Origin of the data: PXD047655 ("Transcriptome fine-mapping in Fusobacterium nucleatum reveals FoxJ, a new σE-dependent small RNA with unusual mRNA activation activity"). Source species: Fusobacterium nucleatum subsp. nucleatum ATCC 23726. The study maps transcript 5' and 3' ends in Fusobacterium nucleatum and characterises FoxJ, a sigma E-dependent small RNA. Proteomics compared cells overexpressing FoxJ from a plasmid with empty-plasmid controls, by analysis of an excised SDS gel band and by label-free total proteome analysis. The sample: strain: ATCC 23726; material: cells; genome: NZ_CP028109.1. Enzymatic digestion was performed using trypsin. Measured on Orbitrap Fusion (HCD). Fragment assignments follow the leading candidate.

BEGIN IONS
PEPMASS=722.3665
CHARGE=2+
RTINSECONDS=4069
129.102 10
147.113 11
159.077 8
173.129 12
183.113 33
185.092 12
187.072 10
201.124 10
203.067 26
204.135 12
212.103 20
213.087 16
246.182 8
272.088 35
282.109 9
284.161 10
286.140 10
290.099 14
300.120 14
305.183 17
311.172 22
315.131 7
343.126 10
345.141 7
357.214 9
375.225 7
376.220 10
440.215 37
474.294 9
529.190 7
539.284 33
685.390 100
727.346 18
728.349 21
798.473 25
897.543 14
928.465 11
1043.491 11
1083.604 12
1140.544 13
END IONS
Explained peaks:
| m/z | ion |
|---|---|
| 147.113 | y1 +K |
| 246.182 | y2 +V |
| 375.225 | y3 +E |
| 474.294 | y4 +V |
| 685.390 | y6 +PN |
| 798.473 | y7 +I |
| 897.543 | y8 +V |
| 1083.604 | y10 +GE |
| 203.067 | b2 +SD |
| 290.099 | b3 +S |
| 129.102 | y1-H2O |
| 357.214 | y3-H2O |
| 272.088 | b3-H2O |
| 343.126 | b4-H2O |
| 529.190 | b6-H2O |
| 159.077 | internal SA |
| 187.072 | internal GE |
| 212.103 | internal PN |
| 286.140 | internal GEV |
| 311.172 | internal PNV |
| 345.141 | internal SAGE |
| 440.215 | internal PNVE |
Best hit: SDSAGEVIPNVEVK (90%)
Calculated mass: 1442.7253 Da
Error: -4.7 ppm
Protein: AMP-binding enzyme (HMPREF0397_1293, D5RDK8)
Protein positions: 337-350
Observed mass: 1442.718 Da
Stretches of unproven order: S1-D2, G5-E6, P9-N10
Probably co-isolated: VTTPDSIGMYATGK [z=2] - b2 201.124, y2 204.135, y3 305.183, y4 376.220, y5 539.284, y7 727.346